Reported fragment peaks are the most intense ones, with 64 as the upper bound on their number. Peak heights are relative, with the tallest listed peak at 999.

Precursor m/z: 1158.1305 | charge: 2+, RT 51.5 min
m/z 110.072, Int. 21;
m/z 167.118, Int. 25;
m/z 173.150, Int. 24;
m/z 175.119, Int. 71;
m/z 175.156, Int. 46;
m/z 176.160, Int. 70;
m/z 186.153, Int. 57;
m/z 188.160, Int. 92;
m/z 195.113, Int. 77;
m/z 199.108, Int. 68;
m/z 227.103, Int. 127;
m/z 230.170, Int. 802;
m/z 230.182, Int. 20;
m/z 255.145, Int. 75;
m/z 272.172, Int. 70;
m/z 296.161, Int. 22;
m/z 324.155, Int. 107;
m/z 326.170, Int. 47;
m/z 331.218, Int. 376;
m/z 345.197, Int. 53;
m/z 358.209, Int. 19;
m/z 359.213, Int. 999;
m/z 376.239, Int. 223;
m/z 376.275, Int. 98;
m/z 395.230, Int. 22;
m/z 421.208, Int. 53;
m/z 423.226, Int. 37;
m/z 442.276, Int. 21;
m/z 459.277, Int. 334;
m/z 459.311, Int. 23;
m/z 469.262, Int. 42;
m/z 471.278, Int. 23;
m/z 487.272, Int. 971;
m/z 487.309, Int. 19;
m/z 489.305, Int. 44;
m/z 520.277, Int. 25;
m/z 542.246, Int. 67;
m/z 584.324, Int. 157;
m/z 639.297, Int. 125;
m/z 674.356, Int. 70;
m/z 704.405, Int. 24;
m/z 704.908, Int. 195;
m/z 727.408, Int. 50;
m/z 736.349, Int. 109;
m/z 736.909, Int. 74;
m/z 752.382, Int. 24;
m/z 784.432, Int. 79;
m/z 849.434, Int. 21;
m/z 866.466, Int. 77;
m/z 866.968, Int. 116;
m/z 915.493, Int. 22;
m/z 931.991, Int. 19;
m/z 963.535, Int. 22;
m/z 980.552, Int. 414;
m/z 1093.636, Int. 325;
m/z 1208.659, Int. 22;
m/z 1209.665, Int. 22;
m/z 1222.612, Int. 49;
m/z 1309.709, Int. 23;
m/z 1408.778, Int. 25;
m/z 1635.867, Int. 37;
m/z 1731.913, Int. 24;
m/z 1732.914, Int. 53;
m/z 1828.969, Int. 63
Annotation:
- y(1), 175.119
- y(2), 272.172
- y(4), 442.276
- y(7), 727.408
- y(8), 784.432
- y(10), 980.552
- y(11), 1093.636
- y(12), 1208.659
- y(13), 1309.709
- y(14), 1408.778
- y(17), 1731.913
- y(17) 2+, 866.466
- y(18), 1828.969
- b(1), 359.213
- b(2), 487.272
- b(3), 584.324
- b(9), 1222.612
- y(2)-NH3, 255.145
- y(10)-NH3, 963.535
- b(2)-H2O, 469.262
- a(1), 331.218
- a(2), 459.277
- internal-PP-CO, 167.118
- internal-PP, 195.113
- internal-PE-CO, 199.108
- internal-PE, 227.103
- internal-PPE, 324.155
- internal-PEV, 326.170
- internal-PPPE, 421.208
- internal-PPEV, 423.226
- internal-PPPEV, 520.277
- internal-PEVTD, 542.246
- internal-PPEVTD, 639.297
- cleaved tag, 230.170
- y(17) 2+ isotope, 866.968
- y(12) isotope, 1209.665
Candidate sequences:
1. (tmt)-EQPPPEVTDIPVGPSTGLPR (prob. 0.99)
Modified residues: a TMT 6/10/11-plex tag on the N-terminus; Molecular formula: C100[13C]4H168N25[15N]O33; Calculated monoisotopic mass: 2314.2372 Da; Mass error: +4.0 ppm; Backbone bonds with an ion: 13 of 19; Protein: Beta-taxilin (Txlnb, Q8VBT1); Location: 656-675; Residues whose order the peaks leave open: P4-E6, P11-V12, P14-T16, G17-L18

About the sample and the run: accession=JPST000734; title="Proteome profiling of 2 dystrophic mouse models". Sample origin: Mus musculus. Sample details: strain: C57BL/6 background; material: tibialis anterior muscle; health: mixed: healthy and Duchenne muscular dystrophy models; time: 16 weeks of age; multiplexed genotypes: wild type, mdx, mdx52 (3 mice each); fraction: IEF fraction 21. The protein sample was treated with trypsin for digestion. The fragmentation method was HCD, and the measurements were made on Q Exactive.